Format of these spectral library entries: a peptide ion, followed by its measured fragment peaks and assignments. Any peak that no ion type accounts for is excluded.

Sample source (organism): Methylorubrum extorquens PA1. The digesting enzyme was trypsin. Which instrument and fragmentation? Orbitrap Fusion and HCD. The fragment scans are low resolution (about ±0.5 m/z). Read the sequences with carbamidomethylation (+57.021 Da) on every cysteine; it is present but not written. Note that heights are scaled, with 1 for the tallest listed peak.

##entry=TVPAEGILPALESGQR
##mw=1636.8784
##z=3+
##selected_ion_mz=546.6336
m/z (Th) | Relative | label
:-: | :-: | :-:
173.1 | 0.73 | a2
175.2 | 0.45 | y1
201.1 | 0.32 | b2
369.2 | 0.50 | b4
429.6 | 0.73 | y8²⁺
447.3 | 0.89 | y4
576.3 | 1.00 | y5
689.6 | 0.42 | y6
723.5 | 0.60 | b15-H2O²⁺
How sure: high

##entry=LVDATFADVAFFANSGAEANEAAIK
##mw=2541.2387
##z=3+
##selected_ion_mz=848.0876
m/z (Th) | Relative | label
:-: | :-: | :-:
120.1 | 1.00 | immonium F
147.1 | 0.25 | y1
185.2 | 0.63 | a2
213.2 | 0.42 | b2
328.2 | 0.33 | b3
331.3 | 0.17 | y3
384.2 | 0.21 | y4-H2O
399.2 | 0.20 | b4
402.3 | 0.37 | y4
614.5 | 0.45 | y13-H2O²⁺
716.5 | 0.50 | y7
845.6 | 0.40 | y8
973.7 | 0.43 | y10
1060.5 | 0.31 | y11
1150.6 | 0.16 | b11
How sure: high